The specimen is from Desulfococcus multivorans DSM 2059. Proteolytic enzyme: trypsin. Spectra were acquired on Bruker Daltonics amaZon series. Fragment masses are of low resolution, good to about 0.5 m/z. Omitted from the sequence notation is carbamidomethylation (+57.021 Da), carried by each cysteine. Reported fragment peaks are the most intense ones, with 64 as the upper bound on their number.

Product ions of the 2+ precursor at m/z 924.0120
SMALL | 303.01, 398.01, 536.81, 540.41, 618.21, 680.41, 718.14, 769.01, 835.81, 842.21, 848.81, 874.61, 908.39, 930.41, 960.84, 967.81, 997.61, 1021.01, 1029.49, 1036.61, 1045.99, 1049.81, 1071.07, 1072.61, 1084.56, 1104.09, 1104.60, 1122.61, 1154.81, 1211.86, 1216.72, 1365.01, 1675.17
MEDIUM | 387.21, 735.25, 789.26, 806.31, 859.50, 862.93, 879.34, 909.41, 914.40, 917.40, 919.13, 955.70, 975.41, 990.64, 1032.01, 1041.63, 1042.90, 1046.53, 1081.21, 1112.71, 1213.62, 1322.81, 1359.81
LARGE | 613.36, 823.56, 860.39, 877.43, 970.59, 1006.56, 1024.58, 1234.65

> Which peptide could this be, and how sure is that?
SNTLGYVAAFPIPEVIR, very high

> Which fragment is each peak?
387.21 [y3], 613.36 [y5], 823.56 [y7], 970.59 [y8], 1041.63 [y9], 1112.71 [y10], 1211.86 [y11], 303.01 [b3], 735.25 [b7], 806.31 [b8], 877.43 [b9], 1024.58 [b10], 1234.65 [b12], 618.21 [b6-H2O], 859.50 [b9-H2O], 860.39 [b9-NH3], 1006.56 [b10-H2O], 1104.60 [b11-NH3], 1216.72 [b12-H2O]

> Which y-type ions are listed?
y3, y5, y7, y8, y9, y10 and y11.

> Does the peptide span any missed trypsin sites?
It has none.